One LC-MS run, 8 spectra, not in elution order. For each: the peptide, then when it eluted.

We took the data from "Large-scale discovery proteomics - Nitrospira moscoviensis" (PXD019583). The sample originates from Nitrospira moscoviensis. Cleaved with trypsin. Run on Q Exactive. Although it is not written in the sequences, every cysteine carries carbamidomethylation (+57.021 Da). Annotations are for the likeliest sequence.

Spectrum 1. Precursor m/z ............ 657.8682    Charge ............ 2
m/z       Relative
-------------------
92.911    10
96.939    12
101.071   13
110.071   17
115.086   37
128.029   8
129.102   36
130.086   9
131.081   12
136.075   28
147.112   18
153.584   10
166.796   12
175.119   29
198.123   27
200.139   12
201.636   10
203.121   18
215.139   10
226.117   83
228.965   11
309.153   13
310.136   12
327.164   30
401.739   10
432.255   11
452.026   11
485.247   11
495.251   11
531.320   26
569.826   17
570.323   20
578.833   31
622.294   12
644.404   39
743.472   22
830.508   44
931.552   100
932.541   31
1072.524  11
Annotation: {"175.119": "y1 +R", "432.255": "y4 +SAV", "531.320": "y5 +V", "644.404": "y6 +I", "743.472": "y7 +V", "830.508": "y8 +S", "931.552": "y9 +T", "578.833": "y11++ +PQ", "569.826": "y11-H2O++", "570.323": "y11-NH3++", "131.081": "a2", "309.153": "PQT-H2O internal", "327.164": "PQT internal", "101.071": "imm(Q)"}
Candidates, best first:
- SAPQTSVIVSAVR, 99%
Eluted at 43.3 min

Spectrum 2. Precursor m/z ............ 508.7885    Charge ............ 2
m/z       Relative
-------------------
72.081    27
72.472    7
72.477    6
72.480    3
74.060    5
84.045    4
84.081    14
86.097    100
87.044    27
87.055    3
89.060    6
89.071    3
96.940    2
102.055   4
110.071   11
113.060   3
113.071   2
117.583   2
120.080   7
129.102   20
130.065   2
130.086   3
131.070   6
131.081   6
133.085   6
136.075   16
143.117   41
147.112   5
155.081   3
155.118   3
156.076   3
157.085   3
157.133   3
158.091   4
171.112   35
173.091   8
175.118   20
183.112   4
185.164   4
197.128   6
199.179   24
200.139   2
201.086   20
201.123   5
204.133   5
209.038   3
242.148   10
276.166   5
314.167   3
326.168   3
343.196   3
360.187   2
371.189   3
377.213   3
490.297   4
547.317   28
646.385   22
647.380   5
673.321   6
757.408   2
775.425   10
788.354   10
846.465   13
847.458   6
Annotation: {"175.118": "y1 +R", "276.166": "y2 +T", "377.213": "y3 +T", "490.297": "y4 +L", "547.317": "y5 +G", "646.385": "y6 +V", "775.425": "y7 +E", "846.465": "y8 +A", "171.112": "b2 +GL", "242.148": "b3 +A", "371.189": "b4 +E", "158.091": "y1-NH3", "360.187": "y3-NH3", "757.408": "y7-H2O", "143.117": "a2", "343.196": "a4", "173.091": "AE-CO internal", "201.086": "AE internal", "314.167": "LAE internal", "72.081": "imm(V)", "74.060": "imm(T)", "84.045": "imm(E-H2O)", "86.097": "imm(L/I)", "102.055": "imm(E)"}
Candidates, best first:
- GLAEVGLTTR, 99%
Eluted at 40.1 min

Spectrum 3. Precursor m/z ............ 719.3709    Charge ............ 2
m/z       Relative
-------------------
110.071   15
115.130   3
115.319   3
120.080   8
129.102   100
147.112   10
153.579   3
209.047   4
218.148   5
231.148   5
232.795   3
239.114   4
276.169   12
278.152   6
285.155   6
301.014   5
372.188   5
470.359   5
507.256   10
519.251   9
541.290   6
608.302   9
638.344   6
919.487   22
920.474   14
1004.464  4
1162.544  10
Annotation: {"147.112": "y1 +K", "278.152": "y2 +M", "507.256": "y4 +TQ", "608.302": "y5 +T", "919.487": "y8 +PTL", "276.169": "b2 +FK", "519.251": "b5 +GAD", "129.102": "y1-H2O", "372.188": "KGAD internal", "120.080": "imm(F)"}
Candidates, best first:
- FKGADPTLTTQMK, 99%
Eluted at 33.6 min

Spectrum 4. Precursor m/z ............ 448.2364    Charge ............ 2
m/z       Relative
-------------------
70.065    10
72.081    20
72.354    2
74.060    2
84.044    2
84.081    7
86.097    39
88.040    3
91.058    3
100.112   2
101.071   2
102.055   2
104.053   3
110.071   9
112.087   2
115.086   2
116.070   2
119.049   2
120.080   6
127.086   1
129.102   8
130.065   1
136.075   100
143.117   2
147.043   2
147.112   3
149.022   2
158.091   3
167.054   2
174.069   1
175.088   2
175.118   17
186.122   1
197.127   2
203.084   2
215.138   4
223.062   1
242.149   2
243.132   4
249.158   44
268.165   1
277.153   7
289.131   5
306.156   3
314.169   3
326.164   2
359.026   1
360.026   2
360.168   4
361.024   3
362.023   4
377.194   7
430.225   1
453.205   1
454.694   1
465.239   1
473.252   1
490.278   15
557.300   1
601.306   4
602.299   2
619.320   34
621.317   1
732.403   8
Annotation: {"175.118": "y1 +R", "306.156": "y2 +M", "377.194": "y3 +A", "490.278": "y4 +L", "619.320": "y5 +E", "732.403": "y6 +L", "277.153": "b2 +YL", "158.091": "y1-NH3", "289.131": "y2-NH3", "360.168": "y3-NH3", "473.252": "y4-NH3", "601.306": "y5-H2O", "602.299": "y5-NH3", "249.158": "a2", "175.088": "AM-CO internal", "203.084": "AM internal", "215.138": "LE-CO internal", "243.132": "LE internal", "314.169": "ELA internal", "84.044": "imm(E-H2O)", "86.097": "imm(L/I)", "102.055": "imm(E)", "104.053": "imm(M)", "112.087": "imm(R-NH3)", "136.075": "imm(Y)"}
Candidates, best first:
- YLELAMR, 99%
Eluted at 46.6 min

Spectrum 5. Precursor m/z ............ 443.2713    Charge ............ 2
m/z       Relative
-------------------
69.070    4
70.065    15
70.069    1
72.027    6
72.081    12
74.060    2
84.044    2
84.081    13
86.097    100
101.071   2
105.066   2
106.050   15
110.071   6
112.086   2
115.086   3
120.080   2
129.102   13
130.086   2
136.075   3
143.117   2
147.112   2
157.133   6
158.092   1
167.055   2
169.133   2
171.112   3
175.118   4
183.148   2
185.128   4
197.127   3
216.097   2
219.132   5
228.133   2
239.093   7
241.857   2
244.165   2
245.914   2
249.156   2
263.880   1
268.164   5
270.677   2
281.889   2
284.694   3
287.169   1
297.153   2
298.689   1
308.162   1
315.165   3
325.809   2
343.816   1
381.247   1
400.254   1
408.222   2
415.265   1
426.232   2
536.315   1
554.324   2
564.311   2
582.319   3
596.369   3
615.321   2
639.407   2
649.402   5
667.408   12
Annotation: {"106.050": "y1 +S", "219.132": "y2 +I", "400.254": "b4", "249.156": "b5++ +P", "596.369": "b6 +V", "298.689": "b6++", "667.408": "b7 +A", "649.402": "b7-H2O", "143.117": "VA-CO internal", "157.133": "AI-CO internal", "169.133": "PV-CO internal", "171.112": "VA internal", "185.128": "AI internal", "197.127": "PV internal", "268.164": "PVA internal", "287.169": "KGT internal", "381.247": "PVAI internal", "70.065": "imm(P)", "72.081": "imm(V)", "74.060": "imm(T)", "84.081": "imm(K-NH3)", "86.097": "imm(L/I)"}
Candidates, best first:
- IKGTPVAIS, 95%
Eluted at 27.0 min

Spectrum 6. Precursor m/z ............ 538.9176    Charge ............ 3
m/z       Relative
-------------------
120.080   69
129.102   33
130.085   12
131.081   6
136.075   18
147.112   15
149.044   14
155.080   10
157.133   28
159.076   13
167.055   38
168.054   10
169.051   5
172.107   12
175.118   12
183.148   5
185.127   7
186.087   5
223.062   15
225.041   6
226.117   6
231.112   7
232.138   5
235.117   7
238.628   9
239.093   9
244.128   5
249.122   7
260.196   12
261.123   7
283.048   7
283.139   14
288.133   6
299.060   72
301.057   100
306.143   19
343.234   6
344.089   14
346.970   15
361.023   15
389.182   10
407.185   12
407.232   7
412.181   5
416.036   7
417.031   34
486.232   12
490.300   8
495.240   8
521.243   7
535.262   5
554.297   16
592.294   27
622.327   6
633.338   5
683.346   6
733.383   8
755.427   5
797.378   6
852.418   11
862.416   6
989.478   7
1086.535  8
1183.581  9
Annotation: {"147.112": "y1 +K", "260.196": "y2 +I", "407.232": "y3 +M(ox)", "554.297": "y4 +F", "683.346": "y5 +E", "797.378": "y6 +N", "159.076": "b2 +TG", "306.143": "b3 +F", "129.102": "y1-H2O", "130.085": "y1-NH3", "343.234": "y3-CH4SO", "490.300": "y4-CH4SO", "733.383": "y6-CH4SO", "288.133": "b3-H2O", "389.182": "b4-H2O", "486.232": "b5-H2O", "131.081": "a2", "283.139": "PGQ internal", "412.181": "PGQE internal", "120.080": "imm(F)"}
Candidates, best first:
- TGFTPGQENEFM(ox)IK, 99%
Eluted at 58.3 min

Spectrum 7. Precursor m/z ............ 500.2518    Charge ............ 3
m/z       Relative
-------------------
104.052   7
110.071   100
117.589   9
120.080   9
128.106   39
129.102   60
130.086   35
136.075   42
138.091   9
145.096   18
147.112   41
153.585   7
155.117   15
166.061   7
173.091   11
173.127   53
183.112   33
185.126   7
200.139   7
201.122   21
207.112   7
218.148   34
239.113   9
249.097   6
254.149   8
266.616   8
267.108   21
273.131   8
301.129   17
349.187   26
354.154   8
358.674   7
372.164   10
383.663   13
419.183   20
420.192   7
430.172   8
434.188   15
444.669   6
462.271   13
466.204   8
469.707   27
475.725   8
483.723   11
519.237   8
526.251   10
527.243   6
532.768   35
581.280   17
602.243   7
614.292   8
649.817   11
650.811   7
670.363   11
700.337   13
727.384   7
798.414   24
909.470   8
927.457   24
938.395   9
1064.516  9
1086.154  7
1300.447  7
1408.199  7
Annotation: {"147.112": "y1 +K", "218.148": "y2 +A", "349.187": "y3 +M", "462.271": "y4 +L", "670.363": "y6 +HA", "727.384": "y7 +G", "798.414": "y8 +A", "927.457": "y9 +E", "1064.516": "y10 +H", "532.768": "y10++", "614.292": "y11++ +Y", "649.817": "y12++ +A", "700.337": "y13++ +T", "201.122": "b2 +VT", "483.723": "b9++", "519.237": "b10++ +A", "129.102": "y1-H2O", "130.086": "y1-NH3", "200.139": "y2-H2O", "909.470": "y9-H2O", "183.112": "b2-H2O", "254.149": "b3-H2O", "173.127": "a2", "145.096": "TA-CO internal", "173.091": "TA internal", "185.126": "AL internal", "239.113": "HE-CO internal", "249.097": "HE-H2O internal", "267.108": "HE internal", "273.131": "YH-CO internal", "301.129": "YH internal", "372.164": "AYH internal", "104.052": "imm(M)", "110.071": "imm(H)", "136.075": "imm(Y)"}
Candidates, best first:
- VTAYHEAGHALMAK, 99%
Eluted at 23.5 min

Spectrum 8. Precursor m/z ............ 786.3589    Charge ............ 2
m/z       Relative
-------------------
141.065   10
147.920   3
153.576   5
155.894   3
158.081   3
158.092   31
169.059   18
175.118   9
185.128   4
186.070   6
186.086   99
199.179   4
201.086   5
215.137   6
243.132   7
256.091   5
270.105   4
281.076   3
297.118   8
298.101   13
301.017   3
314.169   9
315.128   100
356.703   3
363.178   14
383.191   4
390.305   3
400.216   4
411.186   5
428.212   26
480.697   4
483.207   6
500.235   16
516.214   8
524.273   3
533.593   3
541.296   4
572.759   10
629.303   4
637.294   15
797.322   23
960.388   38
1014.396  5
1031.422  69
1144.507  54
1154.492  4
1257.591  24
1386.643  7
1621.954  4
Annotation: {"175.118": "y1 +R", "363.178": "y3 +GM", "500.235": "y4 +H", "637.294": "y5 +H", "797.322": "y6 +C", "960.388": "y7 +Y", "480.697": "y7++", "1031.422": "y8 +A", "516.214": "y8++", "1144.507": "y9 +I", "572.759": "y9++", "1257.591": "y10 +I", "629.303": "y10++", "1386.643": "y11 +E", "186.086": "b2 +NA", "315.128": "b3 +E", "428.212": "b4 +I", "541.296": "b5 +I", "483.207": "y4-NH3", "1014.396": "y8-NH3", "169.059": "b2-NH3", "297.118": "b3-H2O", "298.101": "b3-NH3", "411.186": "b4-NH3", "524.273": "b5-NH3", "158.092": "a2", "400.216": "a4", "185.128": "IA internal", "201.086": "AE internal", "215.137": "EI-CO internal", "243.132": "EI internal", "314.169": "AEI internal"}
Candidates, best first:
- NAEIIAYCHHGMR, 99%
Eluted at 28.3 min